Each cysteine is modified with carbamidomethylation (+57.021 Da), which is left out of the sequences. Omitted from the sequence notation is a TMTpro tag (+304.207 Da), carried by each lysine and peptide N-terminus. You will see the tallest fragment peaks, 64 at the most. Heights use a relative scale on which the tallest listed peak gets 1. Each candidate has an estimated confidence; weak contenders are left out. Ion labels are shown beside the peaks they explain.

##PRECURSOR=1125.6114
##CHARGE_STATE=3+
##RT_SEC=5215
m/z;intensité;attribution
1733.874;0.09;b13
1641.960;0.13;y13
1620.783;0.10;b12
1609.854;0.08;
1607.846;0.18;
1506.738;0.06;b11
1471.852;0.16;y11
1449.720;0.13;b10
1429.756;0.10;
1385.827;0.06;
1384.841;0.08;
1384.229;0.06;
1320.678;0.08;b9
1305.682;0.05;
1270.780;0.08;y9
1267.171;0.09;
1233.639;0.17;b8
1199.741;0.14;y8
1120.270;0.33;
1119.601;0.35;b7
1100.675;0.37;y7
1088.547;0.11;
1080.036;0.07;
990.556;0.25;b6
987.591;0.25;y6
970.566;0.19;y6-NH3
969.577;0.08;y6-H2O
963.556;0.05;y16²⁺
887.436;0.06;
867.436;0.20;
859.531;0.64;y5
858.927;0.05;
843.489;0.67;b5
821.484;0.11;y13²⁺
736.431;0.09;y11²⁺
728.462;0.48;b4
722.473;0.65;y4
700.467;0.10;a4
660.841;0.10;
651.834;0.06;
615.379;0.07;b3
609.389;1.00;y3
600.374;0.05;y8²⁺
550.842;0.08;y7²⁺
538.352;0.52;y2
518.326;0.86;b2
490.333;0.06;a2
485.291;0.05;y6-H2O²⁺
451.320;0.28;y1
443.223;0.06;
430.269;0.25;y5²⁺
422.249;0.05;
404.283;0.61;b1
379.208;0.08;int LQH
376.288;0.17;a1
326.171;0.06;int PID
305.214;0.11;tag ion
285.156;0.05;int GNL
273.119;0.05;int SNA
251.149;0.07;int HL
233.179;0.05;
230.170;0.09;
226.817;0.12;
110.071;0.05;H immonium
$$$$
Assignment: VNPIDFENSEGNLGLSNAVLQHLASK - confident
Modifications: only the fixed ones | Formula: C136[13C]14H242N36[15N]4O47 | Calculated monoisotopic mass: 3373.8127 Da | Error: -0.1 ppm | Backbone bonds with an ion: 23 of 25 | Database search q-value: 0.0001 | Precursor neutral mass: 3373.812 Da

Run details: Proteolytic enzyme: trypsin. What were the spectra measured on? Orbitrap Fusion Lumos.